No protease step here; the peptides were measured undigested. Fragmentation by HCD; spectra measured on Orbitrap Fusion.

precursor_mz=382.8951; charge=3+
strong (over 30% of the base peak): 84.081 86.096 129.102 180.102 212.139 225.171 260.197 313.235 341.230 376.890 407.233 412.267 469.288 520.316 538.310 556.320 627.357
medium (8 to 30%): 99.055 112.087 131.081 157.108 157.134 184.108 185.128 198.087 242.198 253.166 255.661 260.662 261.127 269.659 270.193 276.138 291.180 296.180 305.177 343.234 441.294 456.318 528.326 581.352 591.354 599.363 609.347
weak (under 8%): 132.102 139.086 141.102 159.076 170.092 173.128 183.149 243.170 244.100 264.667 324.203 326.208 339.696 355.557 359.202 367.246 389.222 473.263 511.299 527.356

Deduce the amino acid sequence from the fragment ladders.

Precursor (3+) at m/z 382.8951: neutral mass 1145.663 Da.

y ions, from the C-terminus, starting at water plus a proton (19.018):
y1 132.102: +113.084 = L/I
y2 260.197: +128.095 = K
y3 407.233: +147.036 = M(+15.99)
y4 520.316: +113.083 = L/I
y5 591.354: +71.038 = A
Last y ion to MH+: 555.32 = a gap, left open

We read the b series from the N-terminus, starting from a proton (1.007):
b2 270.193: +269.186 = a gap consistent with L/I + R
b3 341.230: +71.037 = A
b4 412.267: +71.037 = A
b5 469.288: +57.021 = G
b6 556.320: +87.032 = S
b7 627.357: +71.037 = A

Reading, N- to C-terminus: {269.186}AAGSALM[Oxidation]KL (unresolved stretches are given as masses). L is written for L/I.

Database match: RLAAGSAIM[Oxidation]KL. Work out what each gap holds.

The gap of 269.186 is RL, calculated 269.185.
Whole peptide: calculated 1145.659 Da, measured 1145.663.

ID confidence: 99%
Peaks accounted for: 86.096 [immonium L/I], 376.890 [prec-H2O+++], 469.288 [b5], 341.230 [b3], 407.233 [y3], 520.316 [y4], 556.320 [b6], 412.267 [b4], 538.310 [b6-H2O], 627.357 [b7], 260.197 [y2], 84.081 [immonium K-NH3], 313.235 [a3], 276.138 [int. M[Oxidation]K], 591.354 [y5], 599.363 [a7], 528.326 [a6], 441.294 [a5], 157.134 [int. LA-CO], 609.347 [b7-H2O], 270.193 [b2], 260.662 [y4++], 343.234 [y3-CH4SO], 131.081 [int. SA-CO], 305.177 [b7-H2O++], 242.198 [a2], 112.087 [immonium R-NH3], 296.180 [y5++], 253.166 [b2-NH3], 456.318 [y4-CH4SO], 269.659 [b6-H2O++], 185.128 [int. LA], 261.127 [int. IM[Oxidation]], 389.222 [y3-H2O], 243.170 [y2-NH3], 132.102 [y1], 359.202 [y7-H2O++], 324.203 [b3-NH3], 339.696 [y6++], 527.356 [y5-CH4SO], 159.076 [int. SA]